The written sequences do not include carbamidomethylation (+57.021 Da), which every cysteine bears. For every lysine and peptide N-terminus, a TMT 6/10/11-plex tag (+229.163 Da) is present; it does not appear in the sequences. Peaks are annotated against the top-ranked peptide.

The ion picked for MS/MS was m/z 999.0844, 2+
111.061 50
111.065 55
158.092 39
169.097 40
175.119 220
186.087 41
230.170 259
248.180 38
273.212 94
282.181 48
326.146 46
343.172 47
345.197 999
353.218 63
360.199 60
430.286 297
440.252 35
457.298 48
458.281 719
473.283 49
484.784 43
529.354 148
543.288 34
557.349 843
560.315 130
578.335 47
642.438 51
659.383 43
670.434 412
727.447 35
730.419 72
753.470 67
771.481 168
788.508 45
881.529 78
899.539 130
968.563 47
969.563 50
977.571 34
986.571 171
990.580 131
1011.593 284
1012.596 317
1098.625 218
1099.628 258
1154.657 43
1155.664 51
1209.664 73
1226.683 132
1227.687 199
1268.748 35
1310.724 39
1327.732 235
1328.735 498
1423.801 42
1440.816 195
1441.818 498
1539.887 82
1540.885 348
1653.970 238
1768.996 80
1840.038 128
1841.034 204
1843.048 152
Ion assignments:
* 158.092 = y1-NH3
* 169.097 = int(PA)
* 175.119 = y1
* 186.087 = int(GQ)
* 230.170 = whole tag
* 282.181 = int(PAL)
* 343.172 = y3-NH3
* 345.197 = b1
* 353.218 = int(PALA)
* 360.199 = y3
* 430.286 = a2
* 458.281 = b2
* 473.283 = y4
* 529.354 = a3
* 543.288 = y5-NH3
* 557.349 = b3
* 560.315 = y5
* 642.438 = a4
* 659.383 = y6
* 670.434 = b4
* 730.419 = y7
* 753.470 = b5-H2O
* 771.481 = b5
* 881.529 = b6-H2O
* 899.539 = b6
* 968.563 = b7-H2O
* 969.563 = b7-H2O isotope
* 986.571 = b7
* 1011.593 = y10
* 1012.596 = y10 isotope
* 1098.625 = y11
* 1099.628 = y11 isotope
* 1154.657 = b9
* 1155.664 = b9 isotope
* 1209.664 = y12-NH3
* 1226.683 = y12
* 1227.687 = y12 isotope
* 1327.732 = y13
* 1423.801 = y14-NH3
* 1440.816 = y14
* 1539.887 = y15
First choice: DIVLTQSPALAVSLGQR
Match probability: 99%
Precursor mass error: +1.1 ppm; Share of listed intensity explained: 72%

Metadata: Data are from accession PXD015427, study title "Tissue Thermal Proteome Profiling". The material is from Rattus norvegicus. Proteolysis: trypsin. The fragmentation method was HCD, and the measurements were made on Q Exactive.